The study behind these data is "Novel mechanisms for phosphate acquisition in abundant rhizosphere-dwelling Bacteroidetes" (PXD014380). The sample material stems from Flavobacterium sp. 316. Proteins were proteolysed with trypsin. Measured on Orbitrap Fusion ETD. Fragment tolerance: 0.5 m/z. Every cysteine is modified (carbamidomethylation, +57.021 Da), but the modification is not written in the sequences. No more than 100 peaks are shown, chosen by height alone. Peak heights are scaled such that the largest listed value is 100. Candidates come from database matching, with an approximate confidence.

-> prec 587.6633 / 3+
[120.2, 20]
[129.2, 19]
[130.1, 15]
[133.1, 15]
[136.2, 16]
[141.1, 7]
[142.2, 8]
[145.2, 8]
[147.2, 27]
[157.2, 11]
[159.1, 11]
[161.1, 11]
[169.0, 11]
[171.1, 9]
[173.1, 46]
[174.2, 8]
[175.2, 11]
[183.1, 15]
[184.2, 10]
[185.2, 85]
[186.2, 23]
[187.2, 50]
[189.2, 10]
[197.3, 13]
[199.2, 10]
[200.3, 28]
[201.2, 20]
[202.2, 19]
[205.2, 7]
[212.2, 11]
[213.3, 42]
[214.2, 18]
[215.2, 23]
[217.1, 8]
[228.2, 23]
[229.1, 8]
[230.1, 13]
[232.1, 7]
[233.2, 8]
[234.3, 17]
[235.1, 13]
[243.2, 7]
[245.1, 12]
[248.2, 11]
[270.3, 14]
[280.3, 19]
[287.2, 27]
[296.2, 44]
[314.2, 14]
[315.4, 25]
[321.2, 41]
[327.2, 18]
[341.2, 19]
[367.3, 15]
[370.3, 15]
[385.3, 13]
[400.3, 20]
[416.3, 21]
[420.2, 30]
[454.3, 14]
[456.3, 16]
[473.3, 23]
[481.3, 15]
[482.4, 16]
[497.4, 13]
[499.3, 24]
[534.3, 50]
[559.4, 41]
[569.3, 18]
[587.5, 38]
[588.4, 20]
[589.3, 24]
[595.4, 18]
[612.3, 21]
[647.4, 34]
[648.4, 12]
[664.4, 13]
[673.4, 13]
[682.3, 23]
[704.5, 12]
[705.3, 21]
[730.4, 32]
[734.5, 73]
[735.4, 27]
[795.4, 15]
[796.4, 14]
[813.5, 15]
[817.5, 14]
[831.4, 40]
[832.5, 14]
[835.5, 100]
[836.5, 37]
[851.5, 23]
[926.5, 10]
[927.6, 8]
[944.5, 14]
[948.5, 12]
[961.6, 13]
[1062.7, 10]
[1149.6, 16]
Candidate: VLTANISNITSLNVSSK
Probability: 99%
PTMs: none; Protein match: Por secretion system C-terminal sorting domain-containing protein (SAMN02927916_0729, A0ABY0L9C1); Location: 551-567; Neutral mass: 1759.968 Da
Ion assignments:
| m/z | ion |
|---|---|
| 147.2 | y1 |
| 185.2 | a2 |
| 213.3 | b2 |
| 217.1 | y2-NH3 |
| 234.3 | y2 |
| 296.2 | b3-H2O |
| 314.2 | b3 |
| 321.2 | y3 |
| 385.3 | b4 |
| 420.2 | y4 |
| 481.3 | b5-H2O |
| 499.3 | b5 |
| 534.3 | y5 |
| 595.4 | b6-NH3 |
| 612.3 | b6 |
| 647.4 | y6 |
| 648.4 | y6 iso1 |
| 734.5 | y7 |
| 735.4 | y7 iso1 |
| 795.4 | b8-H2O |
| 813.5 | b8 |
| 831.4 | y16 2+ |
| 835.5 | y8 |
| 836.5 | y8 iso1 |
| 926.5 | b9 |
| 948.5 | y9 |
| 1062.7 | y10 |
| 1149.6 | y11 |